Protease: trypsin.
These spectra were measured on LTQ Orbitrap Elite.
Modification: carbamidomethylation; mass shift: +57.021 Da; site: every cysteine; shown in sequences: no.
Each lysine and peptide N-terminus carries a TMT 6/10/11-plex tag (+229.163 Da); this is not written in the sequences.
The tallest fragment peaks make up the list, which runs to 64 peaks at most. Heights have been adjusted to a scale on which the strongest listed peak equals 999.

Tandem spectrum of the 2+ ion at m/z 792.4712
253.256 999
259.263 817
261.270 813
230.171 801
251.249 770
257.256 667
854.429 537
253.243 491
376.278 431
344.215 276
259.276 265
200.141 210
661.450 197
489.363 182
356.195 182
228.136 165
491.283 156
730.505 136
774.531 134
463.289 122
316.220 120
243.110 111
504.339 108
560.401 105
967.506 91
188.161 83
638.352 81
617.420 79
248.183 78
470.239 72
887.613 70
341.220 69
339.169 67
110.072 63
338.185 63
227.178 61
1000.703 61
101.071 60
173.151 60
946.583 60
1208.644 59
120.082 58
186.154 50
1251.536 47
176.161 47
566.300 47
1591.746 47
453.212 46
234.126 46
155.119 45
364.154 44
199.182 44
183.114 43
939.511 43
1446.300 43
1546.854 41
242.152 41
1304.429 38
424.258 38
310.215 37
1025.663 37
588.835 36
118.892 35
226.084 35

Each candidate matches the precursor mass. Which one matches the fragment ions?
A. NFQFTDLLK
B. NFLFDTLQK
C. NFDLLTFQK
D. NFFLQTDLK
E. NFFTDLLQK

Answer: E

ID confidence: almost certain, 99%
What each peak is:
immonium Q	101.071
immonium F	120.082
intact tag	230.171
a1+	316.220
b1+	344.215
int FTD	364.154
y1+	376.278
a2+	463.289
b2+	491.283
y2+	504.339
y3+	617.420
b3+	638.352
y4+	730.505
b5+	854.429
a6+	939.511
y6+	946.583
b6+	967.506
b8+	1208.644